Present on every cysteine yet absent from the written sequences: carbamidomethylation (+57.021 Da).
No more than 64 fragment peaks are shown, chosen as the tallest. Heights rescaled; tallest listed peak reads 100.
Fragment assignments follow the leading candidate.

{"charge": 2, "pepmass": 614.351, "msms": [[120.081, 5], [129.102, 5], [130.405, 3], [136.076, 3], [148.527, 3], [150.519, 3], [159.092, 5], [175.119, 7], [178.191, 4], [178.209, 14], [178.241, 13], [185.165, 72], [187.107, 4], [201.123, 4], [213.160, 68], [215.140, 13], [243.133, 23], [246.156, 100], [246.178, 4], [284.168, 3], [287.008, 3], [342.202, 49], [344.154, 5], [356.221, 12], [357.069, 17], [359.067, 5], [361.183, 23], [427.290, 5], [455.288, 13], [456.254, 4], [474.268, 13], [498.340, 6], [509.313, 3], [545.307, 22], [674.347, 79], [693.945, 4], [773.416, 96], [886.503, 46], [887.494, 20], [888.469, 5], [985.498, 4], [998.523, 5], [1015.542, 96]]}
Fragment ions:
- 246.156: y2
- 773.416: y7
- 1015.542: y9
- 674.347: y6
- 185.165: a2
- 213.160: b2
- 342.202: b3
- 886.503: y8
- 243.133: internal LE
- 361.183: y3
- 545.307: y5
- 474.268: y4
- 215.140: internal LE-CO
- 455.288: b4
- 356.221: internal LEL
- 175.119: y1
- 998.523: y9-NH3
- 427.290: a4
- 344.154: y3-NH3
- 456.254: y4-H2O
Peptide call: VLELVEALN[Deamidated]AR (0.99)
Modifications: deamidation on N9
Source protein: Interferon-related developmental regulator 1 (LOC113502267, A0A7E5WFT7)
Location: 62-72
Species: Trichoplusia ni
Measured neutral mass: 1226.687 Da
Order taken from the database: V1-L2

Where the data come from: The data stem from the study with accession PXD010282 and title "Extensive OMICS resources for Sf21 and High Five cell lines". The study covers Spodoptera frugiperda and Trichoplusia ni. Recorded for this sample: strain: High Five; material: cells; extract: tryptic peptides, high pH reversed-phase prefractionated; method: MaxQuant Andromeda peak list, HCD FTMS. Proteolytic enzyme: trypsin. Note that fragments of known charge are reported as if singly charged.